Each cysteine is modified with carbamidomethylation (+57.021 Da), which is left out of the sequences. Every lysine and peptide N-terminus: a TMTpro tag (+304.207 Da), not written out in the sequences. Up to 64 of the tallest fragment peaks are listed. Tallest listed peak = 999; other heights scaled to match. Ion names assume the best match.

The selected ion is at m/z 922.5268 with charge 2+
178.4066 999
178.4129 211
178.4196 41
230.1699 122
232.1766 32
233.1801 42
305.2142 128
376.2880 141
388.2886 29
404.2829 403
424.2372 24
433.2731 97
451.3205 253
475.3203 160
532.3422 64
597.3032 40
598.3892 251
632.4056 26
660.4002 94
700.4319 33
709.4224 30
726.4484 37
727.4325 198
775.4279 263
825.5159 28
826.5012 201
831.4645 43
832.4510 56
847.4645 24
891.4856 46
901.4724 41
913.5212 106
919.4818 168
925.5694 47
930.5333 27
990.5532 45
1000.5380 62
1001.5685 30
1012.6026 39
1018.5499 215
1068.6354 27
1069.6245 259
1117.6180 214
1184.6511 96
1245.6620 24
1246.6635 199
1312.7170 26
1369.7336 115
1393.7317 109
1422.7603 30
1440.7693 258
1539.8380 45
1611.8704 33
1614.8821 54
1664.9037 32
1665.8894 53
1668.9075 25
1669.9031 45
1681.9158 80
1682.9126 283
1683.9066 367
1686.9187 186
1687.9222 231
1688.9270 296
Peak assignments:
451.3205 → y1
598.3892 → y2
727.4325 → y3
826.5012 → y4
925.5694 → y5
1012.6026 → y6
1069.6245 → y7
1184.6511 → y8
1312.7170 → y9
1369.7336 → y10
1440.7693 → y11
404.2829 → b1
475.3203 → b2
532.3422 → b3
660.4002 → b4
775.4279 → b5
832.4510 → b6
919.4818 → b7
1018.5499 → b8
1117.6180 → b9
1246.6635 → b10
1393.7317 → b11
709.4224 → y3-H2O
1422.7603 → y11-H2O
901.4724 → b7-H2O
1000.5380 → b8-H2O
376.2880 → a1
632.4056 → a4
891.4856 → a7
990.5532 → a8
913.5212 → prec-H2O++
305.2142 → tag ion
Candidate peptides:
1. VAGQDGSVVQ(+0.98)FK, 0.99
PTMs: deamidation on Q10
Precursor error: +2.9 ppm
Intensity explained: 54%
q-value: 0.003
Residues whose order the peaks leave open: none

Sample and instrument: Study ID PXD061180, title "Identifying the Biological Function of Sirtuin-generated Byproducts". The sample was sourced from Homo sapiens. Conditions of this sample: strain: HCT116; material: cell lysate; extract: soluble fraction after 48-58 °C heat gradient; multiplexed treatments: water control, O-acetyl-ADP-ribose, ADP-ribose, nicotinamide, NAD, AMP (1 mM each). The peptides result from digestion with trypsin. These are HCD spectra acquired on Orbitrap Fusion Lumos.